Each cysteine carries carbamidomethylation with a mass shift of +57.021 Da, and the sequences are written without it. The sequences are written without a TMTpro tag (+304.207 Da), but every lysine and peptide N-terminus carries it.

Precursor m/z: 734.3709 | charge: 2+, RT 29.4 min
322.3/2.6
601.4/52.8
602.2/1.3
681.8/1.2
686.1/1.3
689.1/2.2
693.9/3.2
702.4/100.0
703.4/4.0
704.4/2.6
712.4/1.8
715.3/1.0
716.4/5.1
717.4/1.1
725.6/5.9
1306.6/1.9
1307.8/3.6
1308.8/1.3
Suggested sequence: TTTCQLHM[+15.9949]R (prob. 0.60)
Fragment annotation:
- y2, 322.3
- prec-H2O++, 725.6

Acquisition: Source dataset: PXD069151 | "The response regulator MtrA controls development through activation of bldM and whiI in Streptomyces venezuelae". The analysed material came from Streptomyces venezuelae. The sample: strain: NRRL B-65442; material: mycelium from agar colonies; time: 5 days; mixed channels: wild type and mtrA deletion, each on MYM agar and R2YE agar; genome: NZ_CP018074.1. The protease here was trypsin. Recorded with CID fragmentation (instrument: Orbitrap Eclipse). Fragments were measured at unit resolution, so match them within 0.5 m/z.